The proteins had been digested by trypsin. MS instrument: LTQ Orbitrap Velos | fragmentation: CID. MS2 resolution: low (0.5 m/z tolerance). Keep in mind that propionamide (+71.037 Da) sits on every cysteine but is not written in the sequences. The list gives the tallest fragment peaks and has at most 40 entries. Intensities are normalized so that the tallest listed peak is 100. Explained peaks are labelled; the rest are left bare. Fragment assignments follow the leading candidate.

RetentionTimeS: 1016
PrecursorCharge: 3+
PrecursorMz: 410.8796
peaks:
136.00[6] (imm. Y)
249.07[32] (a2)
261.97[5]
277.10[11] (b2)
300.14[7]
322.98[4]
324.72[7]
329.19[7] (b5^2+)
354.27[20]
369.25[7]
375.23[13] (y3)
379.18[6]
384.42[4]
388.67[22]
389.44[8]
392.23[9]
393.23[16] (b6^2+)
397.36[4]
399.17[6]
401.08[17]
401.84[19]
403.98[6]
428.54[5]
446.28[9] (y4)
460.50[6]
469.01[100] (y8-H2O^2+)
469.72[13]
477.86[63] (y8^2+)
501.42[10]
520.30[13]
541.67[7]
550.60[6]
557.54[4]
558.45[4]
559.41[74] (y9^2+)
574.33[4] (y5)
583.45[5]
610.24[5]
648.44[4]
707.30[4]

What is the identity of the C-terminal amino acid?
It is arginine (R).

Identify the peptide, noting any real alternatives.
#1 LYQHDQALSR, probability 0.99

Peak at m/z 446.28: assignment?
The ion observed at m/z 446.28 is y4. It represents the last 4 residues (ALSR), charge 1+.

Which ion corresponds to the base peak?
m/z 469.01 is identified as y8-H2O^2+, representing the last 8 residues (QHDQALSR), charge 2+ after loss of water.

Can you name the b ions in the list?
b2, b5 and b6.